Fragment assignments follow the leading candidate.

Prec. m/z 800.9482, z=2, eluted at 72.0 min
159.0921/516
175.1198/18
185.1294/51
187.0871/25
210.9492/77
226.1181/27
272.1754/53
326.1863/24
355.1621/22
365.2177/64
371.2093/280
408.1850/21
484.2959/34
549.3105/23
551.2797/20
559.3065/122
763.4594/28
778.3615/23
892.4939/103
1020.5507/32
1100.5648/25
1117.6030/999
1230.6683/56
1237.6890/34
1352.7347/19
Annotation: 175.12 (y1 +R) | 549.31 (y4 +LFN) | 892.49 (y7 +ETI) | 1020.55 (y8 +Q) | 1117.60 (y9 +P) | 559.31 (y9++) | 185.13 (b2 +LA) | 371.21 (b3 +W) | 484.30 (b4 +L) | 226.12 (internal PQ) | 355.16 (internal PQE) | 159.09 (immonium W)
Interpretation: LAWLPQETILFNR, 99%
Mods: none | Formula: C76H117N19O19 | Matched intensity: 83% | Protein match: Urease accessory protein UreD 1 (ureD1, Q57F88) | Residues: 116-128 | Species: Brucella abortus | Precursor neutral mass: 1599.882 Da | Order not fixed by the main ion series: L1-A2, E7-I9, L10-N12

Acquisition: The sample was prepared from Brucella abortus. Sample conditions: strain: 104-M; material: cells. The proteins underwent trypsin digestion. Tandem mass spectra were obtained on Q Exactive.